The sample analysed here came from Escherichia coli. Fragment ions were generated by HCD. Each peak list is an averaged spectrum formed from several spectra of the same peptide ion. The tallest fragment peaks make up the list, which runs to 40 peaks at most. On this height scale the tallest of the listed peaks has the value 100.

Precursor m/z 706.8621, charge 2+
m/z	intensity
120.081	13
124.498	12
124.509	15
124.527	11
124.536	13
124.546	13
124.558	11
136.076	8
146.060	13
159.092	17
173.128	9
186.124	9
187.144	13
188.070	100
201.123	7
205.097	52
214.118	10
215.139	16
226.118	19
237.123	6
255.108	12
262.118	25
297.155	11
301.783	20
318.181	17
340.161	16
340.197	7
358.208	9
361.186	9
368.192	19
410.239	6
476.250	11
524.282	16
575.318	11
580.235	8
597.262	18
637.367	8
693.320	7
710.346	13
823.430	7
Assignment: DAPQNAIIGGASLW - high
PTMs: none
Formula: C63H97N17O20
Theoretical neutral mass: 1411.7096 Da
Source protein: sn-glycerol-3-phosphate-binding periplasmic protein UgpB (ugpB, P0AG80)
Protein's organism: Escherichia coli
Peaks accounted for:
  205.097 y(1) +W
  318.181 y(2) +L
  476.250 y(4) +AS
  597.262 b(6)
  710.346 b(7) +I
  823.430 b(8) +I
  580.235 b(6)-NH3
  693.320 b(7)-NH3
  297.155 int. APQ
  340.161 int. PQN
  524.282 int. PQNAI
  637.367 int. PQNAII
  159.092 imm. W